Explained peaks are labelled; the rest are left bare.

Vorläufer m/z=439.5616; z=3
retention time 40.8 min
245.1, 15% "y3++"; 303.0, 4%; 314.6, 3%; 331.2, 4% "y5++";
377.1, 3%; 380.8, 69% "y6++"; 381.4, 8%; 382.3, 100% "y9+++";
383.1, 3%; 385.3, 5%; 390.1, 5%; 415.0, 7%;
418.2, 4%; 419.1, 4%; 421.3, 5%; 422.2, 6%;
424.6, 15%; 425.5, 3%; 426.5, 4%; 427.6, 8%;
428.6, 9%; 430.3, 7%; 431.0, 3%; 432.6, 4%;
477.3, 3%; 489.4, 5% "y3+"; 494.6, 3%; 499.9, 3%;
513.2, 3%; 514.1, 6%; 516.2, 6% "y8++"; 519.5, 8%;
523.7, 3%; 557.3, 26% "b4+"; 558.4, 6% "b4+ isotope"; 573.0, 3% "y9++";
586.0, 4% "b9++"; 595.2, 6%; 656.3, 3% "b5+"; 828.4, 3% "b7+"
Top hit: [Carbamidomethyl]-DLRDVGDWRK 0.75 / D[Carbamidomethyl]LRDVGDWRK 0.10
The fragments leave the site open.

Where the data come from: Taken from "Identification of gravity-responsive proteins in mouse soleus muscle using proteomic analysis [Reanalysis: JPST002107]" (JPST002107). This one is from Mus musculus. Digestion of the proteins employed trypsin. Acquisition details: instrument LTQ Orbitrap Elite, fragmentation CID. Fragment m/z values are accurate only to about 0.5.